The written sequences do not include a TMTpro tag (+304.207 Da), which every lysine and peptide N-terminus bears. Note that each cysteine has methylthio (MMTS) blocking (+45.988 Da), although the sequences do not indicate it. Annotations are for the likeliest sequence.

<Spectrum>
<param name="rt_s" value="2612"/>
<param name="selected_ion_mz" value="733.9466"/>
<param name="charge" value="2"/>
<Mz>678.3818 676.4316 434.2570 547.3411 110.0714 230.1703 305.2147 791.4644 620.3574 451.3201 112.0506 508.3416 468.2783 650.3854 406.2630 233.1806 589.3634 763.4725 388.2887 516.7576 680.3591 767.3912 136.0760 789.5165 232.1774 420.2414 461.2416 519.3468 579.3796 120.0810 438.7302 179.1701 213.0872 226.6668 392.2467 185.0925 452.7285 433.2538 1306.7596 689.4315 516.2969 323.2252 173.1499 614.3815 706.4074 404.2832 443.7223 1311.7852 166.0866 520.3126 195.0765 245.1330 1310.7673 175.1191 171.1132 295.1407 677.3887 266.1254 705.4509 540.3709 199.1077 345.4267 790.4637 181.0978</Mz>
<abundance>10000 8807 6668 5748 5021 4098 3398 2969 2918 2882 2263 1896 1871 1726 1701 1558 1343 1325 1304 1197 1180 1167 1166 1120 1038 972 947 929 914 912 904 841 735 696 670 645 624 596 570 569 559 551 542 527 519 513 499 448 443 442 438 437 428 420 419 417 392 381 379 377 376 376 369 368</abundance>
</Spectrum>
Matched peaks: y1+ (451.3201), y2+ (508.3416), y3+ (579.3796), y4+ (676.4316), y5+ (789.5165), b1+ (434.2570), b2+ (547.3411), b3+ (678.3818), b4+ (791.4644), a1+ (406.2630), a2+ (519.3468), a3+ (650.3854), a4+ (763.4725), int IM (245.1330), cleaved tag (305.2147)
Sequences that fit: {"EIMIPAGK": 0.99}
Modifications: only the fixed ones | Monoisotopic mass: 1465.8824 Da | Cleavages seen: 7 of 7 | Source protein: Far upstream element-binding protein 2 (KHSRP, Q92945) | Location: 237-244 | Peptide ends: one end was not made by the enzyme | Residues the ladder does not order: none

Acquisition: The sample is from Homo sapiens. Experimental condition: strain: LNCaP; material: nuclear lysate. For digestion, trypsin was used. Which instrument and fragmentation? Orbitrap Exploris 480 and HCD.